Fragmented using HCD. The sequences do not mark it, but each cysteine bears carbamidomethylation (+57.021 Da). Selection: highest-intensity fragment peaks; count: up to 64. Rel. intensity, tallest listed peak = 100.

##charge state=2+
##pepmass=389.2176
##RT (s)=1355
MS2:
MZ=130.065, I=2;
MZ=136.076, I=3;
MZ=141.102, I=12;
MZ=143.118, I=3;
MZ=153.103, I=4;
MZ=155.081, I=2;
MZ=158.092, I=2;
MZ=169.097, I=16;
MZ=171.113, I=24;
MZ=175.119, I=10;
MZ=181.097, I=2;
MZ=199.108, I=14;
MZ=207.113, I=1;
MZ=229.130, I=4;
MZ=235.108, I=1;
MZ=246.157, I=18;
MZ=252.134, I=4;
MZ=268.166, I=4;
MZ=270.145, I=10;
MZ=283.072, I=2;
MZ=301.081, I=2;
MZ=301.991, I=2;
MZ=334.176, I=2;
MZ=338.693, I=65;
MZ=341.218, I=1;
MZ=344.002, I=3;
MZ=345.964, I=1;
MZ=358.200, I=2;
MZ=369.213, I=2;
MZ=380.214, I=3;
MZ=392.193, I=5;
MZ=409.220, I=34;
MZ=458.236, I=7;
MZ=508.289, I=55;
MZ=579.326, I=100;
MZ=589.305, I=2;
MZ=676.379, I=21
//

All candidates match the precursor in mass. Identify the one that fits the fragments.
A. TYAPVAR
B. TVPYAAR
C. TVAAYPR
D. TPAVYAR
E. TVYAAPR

Candidate D. Matches among the b and y ions: 4 for A, 4 for B, 3 for C, 10 for D and 3 for E.

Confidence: 99%
Marked peaks:
- y1 +R, 175.119
- y2 +A, 246.157
- y3 +Y, 409.220
- y4 +V, 508.289
- y5 +A, 579.326
- y6 +P, 676.379
- y6²⁺, 338.693
- b2 +TP, 199.108
- b3 +A, 270.145
- b4 +V, 369.213
- y1-NH3, 158.092
- y2-NH3, 229.130
- y3-NH3, 392.193
- b2-H2O, 181.097
- b3-H2O, 252.134
- a2, 171.113
- a4, 341.218
- p-H2O²⁺, 380.214
- internal PA-CO, 141.102
- internal PA, 169.097
- internal YA-CO, 207.113
- internal YA, 235.108
- internal PAV, 268.166
- internal AVY, 334.176
- immonium Y, 136.076